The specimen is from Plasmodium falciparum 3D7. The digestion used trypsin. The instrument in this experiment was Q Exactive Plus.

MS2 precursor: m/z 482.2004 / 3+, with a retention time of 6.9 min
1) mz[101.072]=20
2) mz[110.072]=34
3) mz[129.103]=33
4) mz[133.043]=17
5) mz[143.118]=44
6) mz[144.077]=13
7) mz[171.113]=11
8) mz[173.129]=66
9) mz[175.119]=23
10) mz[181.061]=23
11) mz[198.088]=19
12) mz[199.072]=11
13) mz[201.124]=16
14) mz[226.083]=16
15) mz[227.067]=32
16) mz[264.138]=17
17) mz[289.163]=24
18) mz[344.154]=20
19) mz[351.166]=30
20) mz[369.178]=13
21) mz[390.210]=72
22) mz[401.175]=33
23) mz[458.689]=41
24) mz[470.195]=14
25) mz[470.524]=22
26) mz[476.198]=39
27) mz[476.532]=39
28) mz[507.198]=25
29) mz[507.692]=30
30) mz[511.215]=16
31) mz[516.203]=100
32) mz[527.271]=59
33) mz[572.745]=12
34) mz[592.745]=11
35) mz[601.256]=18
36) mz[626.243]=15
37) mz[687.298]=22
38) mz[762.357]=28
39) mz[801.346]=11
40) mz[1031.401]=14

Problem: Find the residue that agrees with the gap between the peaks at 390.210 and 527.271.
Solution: The separation is 137.061, consistent with histidine (H) at residue mass 137.059.

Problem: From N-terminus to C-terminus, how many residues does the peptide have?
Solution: The peptide has 12 residues.

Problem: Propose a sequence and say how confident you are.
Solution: QDGLDDNC(cam)HTNR (confidence 99%)

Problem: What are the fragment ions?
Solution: 101.072 = a1, 110.072 = Imm-H, 133.043 = Imm-C(cam), 143.118 = internal GL-CO, 171.113 = internal GL, 175.119 = y1, 226.083 = b2-H2O, 227.067 = b2-NH3, 264.138 = y4++, 289.163 = y2, 344.154 = y5++, 390.210 = y3, 401.175 = y6++, 458.689 = y7++, 476.198 = precursor-H2O+++, 476.532 = precursor-H2O+++ isotope, 507.198 = y8-H2O++, 507.692 = y8-NH3++, 511.215 = b5-H2O, 516.203 = y8++, 527.271 = y4, 572.745 = y9++, 592.745 = y10-NH3++, 601.256 = y10++, 626.243 = b6-H2O, 687.298 = y5, 801.346 = y6, 1031.401 = y8

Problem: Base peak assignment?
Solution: m/z: 516.203 | Ion: y8++ | Description: the last 8 residues (DDNCHTNR), charge 2+

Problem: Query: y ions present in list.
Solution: y1, y2, y3, y4, y5, y6, y7, y8, y9 and y10.

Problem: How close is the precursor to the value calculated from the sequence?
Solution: The computed m/z is 482.2005; the error is therefore -0.2 ppm.